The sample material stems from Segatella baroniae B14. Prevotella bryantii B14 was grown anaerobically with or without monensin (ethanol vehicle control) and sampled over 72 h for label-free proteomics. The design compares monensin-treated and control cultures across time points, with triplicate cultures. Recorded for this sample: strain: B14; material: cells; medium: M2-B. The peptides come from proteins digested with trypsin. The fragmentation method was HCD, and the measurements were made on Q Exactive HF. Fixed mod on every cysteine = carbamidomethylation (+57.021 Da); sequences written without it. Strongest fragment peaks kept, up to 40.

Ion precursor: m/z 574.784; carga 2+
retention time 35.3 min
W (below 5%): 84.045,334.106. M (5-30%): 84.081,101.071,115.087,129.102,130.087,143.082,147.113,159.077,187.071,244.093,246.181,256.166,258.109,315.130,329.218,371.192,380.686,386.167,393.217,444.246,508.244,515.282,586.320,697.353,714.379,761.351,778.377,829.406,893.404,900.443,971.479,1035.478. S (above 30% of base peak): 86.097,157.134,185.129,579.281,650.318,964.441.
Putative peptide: LAADQAADM[Oxidation]VK [confident]
Molecular formula: C47H81N13O18S
Monoisotopic mass: 1147.5543 Da
Explained intensity: 99%
Protein match: B-1,4-endoglucanase (PBR_0368, D8DY19)
Neutral mass: 1147.553 Da
Order not shown by the fragments: none
What each peak is: 84.045 -> Imm-Q-NH3, 84.081 -> Imm-K-NH3, 86.097 -> Imm-L/I, 101.071 -> Imm-Q, 115.087 -> int AA-CO, 129.102 -> y1-H2O, 130.087 -> y1-NH3, 143.082 -> int AA, 147.113 -> y1, 157.134 -> a2, 159.077 -> int AD-CO, 185.129 -> b2, 187.071 -> int AD, 244.093 -> int DQ, 246.181 -> y2, 256.166 -> b3, 258.109 -> int AAD, 315.130 -> int ADQ, 329.218 -> y3-CH4SO, 334.106 -> int ADM[Oxidation], 371.192 -> b4, 380.686 -> y7-H2O²⁺, 386.167 -> int AADQ, 393.217 -> y3, 444.246 -> y4-CH4SO, 508.244 -> y4, 515.282 -> y5-CH4SO, 579.281 -> y5, 586.320 -> y6-CH4SO, 650.318 -> y6, 714.379 -> y7-CH4SO, 761.351 -> y7-NH3, 778.377 -> y7, 829.406 -> y8-CH4SO, 893.404 -> y8, 900.443 -> y9-CH4SO, 964.441 -> y9, 971.479 -> y10-CH4SO, 1035.478 -> y10